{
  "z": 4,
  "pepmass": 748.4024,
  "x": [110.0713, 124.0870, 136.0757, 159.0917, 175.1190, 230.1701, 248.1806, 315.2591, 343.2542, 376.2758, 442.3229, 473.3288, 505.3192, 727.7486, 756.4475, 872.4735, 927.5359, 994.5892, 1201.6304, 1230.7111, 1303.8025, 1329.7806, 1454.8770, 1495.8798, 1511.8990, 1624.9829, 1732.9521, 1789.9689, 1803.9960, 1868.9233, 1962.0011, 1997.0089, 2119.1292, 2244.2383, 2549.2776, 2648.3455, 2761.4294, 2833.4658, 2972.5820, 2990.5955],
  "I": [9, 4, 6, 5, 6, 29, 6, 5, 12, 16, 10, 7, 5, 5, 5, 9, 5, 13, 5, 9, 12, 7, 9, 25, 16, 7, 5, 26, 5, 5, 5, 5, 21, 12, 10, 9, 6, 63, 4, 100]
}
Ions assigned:
  136.0757 imm Y
  159.0917 imm W
  230.1701 whole tag
  315.2591 a1+
  343.2542 b1+
  376.2758 y1+
  442.3229 b2+
  872.4735 b5+
  994.5892 y6+
  1201.6304 b8+
  1789.9689 y10+
  1997.0089 b12+
  2119.1292 y13+
  2549.2776 y16+
  2648.3455 y17+
  2990.5955 prec+
Suggested sequence: [+229.1629]-LVWEDTLDK[+229.1629]YC[+57.0215]DREYAVK[+229.1629], 90%
Mods: a TMT 6/10/11-plex tag on the N-terminus, a TMT 6/10/11-plex tag on K9, carbamidomethylation on C11 and a TMT 6/10/11-plex tag on K18
Elemental formula: C127[13C]12H215N28[15N]3O39S
Calculated mass: 2989.5828 Da
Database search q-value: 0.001
From protein: Isoform 2 of Extracellular matrix protein 1 (ECM1, Q16610-2)

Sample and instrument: This sample is of Homo sapiens origin. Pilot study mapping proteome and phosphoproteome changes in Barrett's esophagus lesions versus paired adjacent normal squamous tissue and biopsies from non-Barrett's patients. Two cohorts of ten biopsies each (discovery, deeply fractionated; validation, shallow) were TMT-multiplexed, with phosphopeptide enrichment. Cleavage enzyme: trypsin. For these measurements the instrument was Q Exactive HF-X. Fragment m/z values are singly charged equivalents where a charge could be assigned, and as recorded otherwise.